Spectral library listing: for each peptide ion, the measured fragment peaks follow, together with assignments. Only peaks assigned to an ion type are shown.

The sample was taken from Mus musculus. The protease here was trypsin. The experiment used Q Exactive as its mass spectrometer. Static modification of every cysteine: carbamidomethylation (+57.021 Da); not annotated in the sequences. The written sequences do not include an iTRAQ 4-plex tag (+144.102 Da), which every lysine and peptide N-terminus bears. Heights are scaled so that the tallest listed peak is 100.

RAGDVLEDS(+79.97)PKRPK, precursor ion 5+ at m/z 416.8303
102.055 7 imm. E
112.087 4 imm. R-NH3
145.109 7 cleaved tag
151.109 4 b1++
194.636 3 y2++
215.139 2 b3++
272.652 100 b4++
272.689 2 y3++
291.215 9 y1
305.211 66 y5+++
322.186 13 b5++
378.728 9 b6++
388.267 21 y2
397.236 52 precursor-H3PO4^5
397.436 46 precursor-H3PO4^5 13C
397.636 10 precursor-H3PO4^5 13C2
397.838 8 precursor-H3PO4^5 13C3
443.248 3 b7++
500.764 2 b8++
527.269 15 b4-NH3
535.272 3 b9-H3PO4++
544.297 35 b4
613.857 10 y8-H3PO4++
643.365 23 b5
Chance of being right: 0.99